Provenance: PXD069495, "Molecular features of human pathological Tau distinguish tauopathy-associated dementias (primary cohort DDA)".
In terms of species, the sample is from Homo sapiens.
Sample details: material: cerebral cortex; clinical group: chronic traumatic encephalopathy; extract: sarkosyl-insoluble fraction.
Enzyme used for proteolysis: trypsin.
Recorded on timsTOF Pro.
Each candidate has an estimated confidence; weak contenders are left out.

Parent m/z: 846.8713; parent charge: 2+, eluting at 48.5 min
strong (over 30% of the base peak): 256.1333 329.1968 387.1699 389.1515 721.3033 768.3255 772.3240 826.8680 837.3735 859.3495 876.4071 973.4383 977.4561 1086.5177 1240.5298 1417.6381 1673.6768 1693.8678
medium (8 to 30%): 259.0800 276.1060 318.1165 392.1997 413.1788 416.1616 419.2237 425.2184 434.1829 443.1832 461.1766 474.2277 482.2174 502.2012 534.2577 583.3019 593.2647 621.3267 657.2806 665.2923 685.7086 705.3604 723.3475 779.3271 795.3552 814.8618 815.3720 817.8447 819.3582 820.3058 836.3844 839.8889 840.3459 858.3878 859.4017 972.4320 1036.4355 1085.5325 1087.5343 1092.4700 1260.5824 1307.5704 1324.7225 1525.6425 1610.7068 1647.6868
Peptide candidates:
1) M(ox)QSAC(pam)LLSDM(ox)ESFK | 90%
Modifications: oxidation on M1, propionamide on C5 and oxidation on M10 | Theoretical neutral mass: 1691.7205 Da | Mass error: +4.5 ppm | Cleavages seen: 6 of 13 | Species: Homo sapiens | Stretches of unproven order: M1-Q2, S3-C5, M10-K14
What each peak is:
b2: 276.1060
b4-H2O: 416.1616
y9-H2O(2+): 534.2577
y5: 657.2806
b6: 721.3033
y6: 772.3240
y7-CH4SO: 795.3552
y7: 859.3495
y8: 972.4320
b9: 1036.4355
y9: 1085.5325
y12: 1417.6381